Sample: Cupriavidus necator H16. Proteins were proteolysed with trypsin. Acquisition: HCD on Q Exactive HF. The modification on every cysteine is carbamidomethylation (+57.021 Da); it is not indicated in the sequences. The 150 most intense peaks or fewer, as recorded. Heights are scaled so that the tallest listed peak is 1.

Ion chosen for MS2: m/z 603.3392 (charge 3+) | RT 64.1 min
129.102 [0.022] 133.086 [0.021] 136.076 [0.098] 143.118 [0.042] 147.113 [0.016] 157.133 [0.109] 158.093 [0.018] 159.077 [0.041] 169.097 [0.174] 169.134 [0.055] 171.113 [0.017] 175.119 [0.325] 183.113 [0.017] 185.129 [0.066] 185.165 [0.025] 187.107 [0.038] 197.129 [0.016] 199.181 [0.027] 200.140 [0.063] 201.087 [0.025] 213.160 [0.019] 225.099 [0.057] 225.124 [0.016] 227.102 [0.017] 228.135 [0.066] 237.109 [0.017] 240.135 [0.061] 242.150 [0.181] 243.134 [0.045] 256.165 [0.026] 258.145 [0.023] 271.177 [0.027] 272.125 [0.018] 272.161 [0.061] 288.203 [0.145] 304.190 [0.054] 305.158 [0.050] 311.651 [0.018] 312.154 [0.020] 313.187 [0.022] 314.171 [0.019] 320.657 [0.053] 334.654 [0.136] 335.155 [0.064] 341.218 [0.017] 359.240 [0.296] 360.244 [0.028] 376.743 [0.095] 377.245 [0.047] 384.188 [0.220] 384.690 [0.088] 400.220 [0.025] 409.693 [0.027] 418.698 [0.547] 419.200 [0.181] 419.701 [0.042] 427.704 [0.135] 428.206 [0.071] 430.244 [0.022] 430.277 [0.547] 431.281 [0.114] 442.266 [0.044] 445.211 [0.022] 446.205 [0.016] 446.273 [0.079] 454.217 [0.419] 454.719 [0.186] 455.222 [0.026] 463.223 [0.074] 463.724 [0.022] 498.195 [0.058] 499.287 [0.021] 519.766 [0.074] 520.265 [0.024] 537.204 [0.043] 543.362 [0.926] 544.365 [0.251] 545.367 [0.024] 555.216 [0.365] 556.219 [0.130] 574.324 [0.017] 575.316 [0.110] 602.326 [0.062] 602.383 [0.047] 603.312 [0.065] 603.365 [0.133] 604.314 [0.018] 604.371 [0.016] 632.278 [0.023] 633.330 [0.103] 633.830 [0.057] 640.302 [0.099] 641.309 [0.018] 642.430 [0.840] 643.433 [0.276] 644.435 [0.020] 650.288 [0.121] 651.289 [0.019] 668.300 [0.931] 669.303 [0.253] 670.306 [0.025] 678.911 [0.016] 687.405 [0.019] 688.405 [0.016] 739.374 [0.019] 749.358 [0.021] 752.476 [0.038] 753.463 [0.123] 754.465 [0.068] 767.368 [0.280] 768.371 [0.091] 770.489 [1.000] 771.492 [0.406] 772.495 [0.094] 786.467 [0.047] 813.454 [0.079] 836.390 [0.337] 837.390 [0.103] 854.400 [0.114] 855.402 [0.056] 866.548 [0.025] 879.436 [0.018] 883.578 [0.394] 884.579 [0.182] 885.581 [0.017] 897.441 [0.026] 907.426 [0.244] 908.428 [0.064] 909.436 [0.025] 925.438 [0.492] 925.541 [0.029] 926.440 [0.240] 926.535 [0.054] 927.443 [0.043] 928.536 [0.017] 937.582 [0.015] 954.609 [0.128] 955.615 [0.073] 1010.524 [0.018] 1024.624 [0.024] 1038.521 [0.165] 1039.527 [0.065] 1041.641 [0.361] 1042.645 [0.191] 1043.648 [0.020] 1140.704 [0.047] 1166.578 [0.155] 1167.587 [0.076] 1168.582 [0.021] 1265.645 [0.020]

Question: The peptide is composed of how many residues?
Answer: The peptide is 18 residues long.

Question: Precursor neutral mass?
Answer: Multiplying (m/z − 1.00728) by 3 gives a neutral mass of 1806.996 Da.

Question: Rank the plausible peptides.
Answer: HSTGDGIVSALQVLAALR
Posterior probability: 99%

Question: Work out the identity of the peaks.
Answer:
int(GI-CO): 143.118
int(AL-CO): 157.133
y1-NH3: 158.093
int(TG): 159.077
int(VS-H2O): 169.097
int(GI): 171.113
y1: 175.119
int(AL): 185.129
int(IV-CO): 185.165
int(VS): 187.107
int(QV-CO): 200.140
int(IV): 213.160
b2: 225.099
int(QV): 228.135
int(VSA-H2O): 240.135
int(LQ): 242.150
int(LAA): 256.165
int(VSA): 258.145
y2-NH3: 271.177
int(SAL): 272.161
y2: 288.203
int(ALQ): 313.187
b7²⁺: 334.654
b7²⁺+i: 335.155
int(LQV): 341.218
y3: 359.240
y3+i: 360.244
b8²⁺: 384.188
b8²⁺+i: 384.690
int(SALQ): 400.220
b9-H2O²⁺: 418.698
b9-H2O²⁺+i: 419.200
b9-H2O²⁺+2i: 419.701
b9²⁺: 427.704
b9²⁺+i: 428.206
y4: 430.277
y4+i: 431.281
b10-H2O²⁺: 454.217
b10-H2O²⁺+i: 454.719
b10-H2O²⁺+2i: 455.222
b10²⁺: 463.223
b10²⁺+i: 463.724
b5: 498.195
b11²⁺: 519.766
b11²⁺+i: 520.265
b6-H2O: 537.204
y5: 543.362
y5+i: 544.365
y5+2i: 545.367
b6: 555.216
b6+i: 556.219
b13²⁺: 633.330
b13²⁺+i: 633.830
a7: 640.302
a7+i: 641.309
y6: 642.430
y6+i: 643.433
y6+2i: 644.435
b7-H2O: 650.288
b7-H2O+i: 651.289
b7: 668.300
b7+i: 669.303
b7+2i: 670.306
a8: 739.374
b8-H2O: 749.358
y7-NH3: 753.463
y7-NH3+i: 754.465
b8: 767.368
b8+i: 768.371
y7: 770.489
y7+i: 771.492
y7+2i: 772.495
b9-H2O: 836.390
b9-H2O+i: 837.390
b9: 854.400
b9+i: 855.402
y8-NH3: 866.548
y8: 883.578
y8+i: 884.579
y8+2i: 885.581
a10: 897.441
b10-H2O: 907.426
b10-H2O+i: 908.428
b10-H2O+2i: 909.436
b10: 925.438
b10+i: 926.440
b10+2i: 927.443
y9-NH3: 937.582
y9: 954.609
y9+i: 955.615
a11: 1010.524
y10-NH3: 1024.624
b11: 1038.521
b11+i: 1039.527
y10: 1041.641
y10+i: 1042.645
y10+2i: 1043.648
y11: 1140.704
b12: 1166.578
b12+i: 1167.587
b12+2i: 1168.582
b13: 1265.645

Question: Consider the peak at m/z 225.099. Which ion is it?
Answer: For m/z 225.099, the assignment is b2: the first 2 residues (HS), charge 1+.